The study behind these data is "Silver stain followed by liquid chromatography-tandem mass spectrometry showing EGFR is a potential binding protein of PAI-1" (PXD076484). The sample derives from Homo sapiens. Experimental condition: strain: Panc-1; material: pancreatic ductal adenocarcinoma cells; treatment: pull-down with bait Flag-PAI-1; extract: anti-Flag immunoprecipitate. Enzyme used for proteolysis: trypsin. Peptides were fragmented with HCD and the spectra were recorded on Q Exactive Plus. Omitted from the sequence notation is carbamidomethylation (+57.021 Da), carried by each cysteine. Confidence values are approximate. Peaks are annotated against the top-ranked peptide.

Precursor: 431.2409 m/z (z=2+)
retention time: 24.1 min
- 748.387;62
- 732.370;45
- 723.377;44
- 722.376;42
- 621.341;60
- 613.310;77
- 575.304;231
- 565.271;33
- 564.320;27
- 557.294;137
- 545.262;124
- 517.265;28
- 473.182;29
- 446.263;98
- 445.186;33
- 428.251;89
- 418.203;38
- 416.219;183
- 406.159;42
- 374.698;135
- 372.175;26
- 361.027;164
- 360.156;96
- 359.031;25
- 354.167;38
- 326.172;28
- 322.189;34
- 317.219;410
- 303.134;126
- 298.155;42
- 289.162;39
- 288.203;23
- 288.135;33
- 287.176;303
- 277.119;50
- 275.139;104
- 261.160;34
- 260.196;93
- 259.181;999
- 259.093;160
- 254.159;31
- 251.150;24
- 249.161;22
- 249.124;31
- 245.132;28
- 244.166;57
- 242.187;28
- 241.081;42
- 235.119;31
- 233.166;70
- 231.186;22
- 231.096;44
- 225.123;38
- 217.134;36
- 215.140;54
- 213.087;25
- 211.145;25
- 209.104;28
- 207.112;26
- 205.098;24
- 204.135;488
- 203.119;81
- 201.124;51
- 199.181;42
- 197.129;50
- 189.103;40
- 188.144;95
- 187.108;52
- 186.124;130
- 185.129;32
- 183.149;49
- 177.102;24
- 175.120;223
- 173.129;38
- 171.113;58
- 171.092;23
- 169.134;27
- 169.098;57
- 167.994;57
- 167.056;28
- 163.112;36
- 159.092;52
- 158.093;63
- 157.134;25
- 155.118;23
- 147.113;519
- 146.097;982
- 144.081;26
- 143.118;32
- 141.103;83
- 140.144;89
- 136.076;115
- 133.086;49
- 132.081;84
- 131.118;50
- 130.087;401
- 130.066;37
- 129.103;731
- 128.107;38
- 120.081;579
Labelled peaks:
147.113 y1 +K
204.135 y2 +G
317.219 y3 +L
446.263 y4 +E
575.304 y5 +E
722.376 y6 +F
287.176 b2 +[+26.0157]-LF
416.219 b3 +E
545.262 b4 +E
129.103 y1-H2O
130.087 y1-NH3
186.124 y2-H2O
187.108 y2-NH3
428.251 y4-H2O
557.294 y5-H2O
259.181 a2
517.265 a4
143.118 LG-CO internal
171.113 LG internal
231.096 EE-CO internal
241.081 EE-H2O internal
249.124 FE-CO internal
259.093 EE internal
277.119 FE internal
354.167 EEL-H2O internal
372.175 EEL internal
406.159 FEE internal
120.081 Imm-F
Sequence: [+26.0157]-LFEELGK
Estimated confidence: 90%
PTMs: an acetaldehyde adduct on the N-terminus
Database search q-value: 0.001
Observed mass: 860.467 Da